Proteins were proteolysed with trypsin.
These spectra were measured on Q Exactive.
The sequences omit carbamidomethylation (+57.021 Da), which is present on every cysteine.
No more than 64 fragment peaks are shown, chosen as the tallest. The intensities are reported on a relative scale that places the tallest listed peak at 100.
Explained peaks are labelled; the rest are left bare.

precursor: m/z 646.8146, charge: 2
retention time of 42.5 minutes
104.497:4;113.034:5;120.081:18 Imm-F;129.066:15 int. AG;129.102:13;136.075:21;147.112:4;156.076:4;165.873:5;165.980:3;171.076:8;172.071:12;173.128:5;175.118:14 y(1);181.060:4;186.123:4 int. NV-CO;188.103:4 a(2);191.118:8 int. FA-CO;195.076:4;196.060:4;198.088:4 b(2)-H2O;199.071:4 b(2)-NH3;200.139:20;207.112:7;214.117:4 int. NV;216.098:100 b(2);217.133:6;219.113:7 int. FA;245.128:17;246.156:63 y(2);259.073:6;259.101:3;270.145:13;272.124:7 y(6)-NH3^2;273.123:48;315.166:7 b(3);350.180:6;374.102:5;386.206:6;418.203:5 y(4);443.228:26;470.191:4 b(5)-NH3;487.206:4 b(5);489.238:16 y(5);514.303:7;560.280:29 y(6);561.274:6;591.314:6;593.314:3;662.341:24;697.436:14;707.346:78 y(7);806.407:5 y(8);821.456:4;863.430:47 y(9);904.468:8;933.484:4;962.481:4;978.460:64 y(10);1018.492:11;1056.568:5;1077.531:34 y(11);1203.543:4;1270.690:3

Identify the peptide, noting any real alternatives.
{"TNVDGVFAAGDAR": "99%"}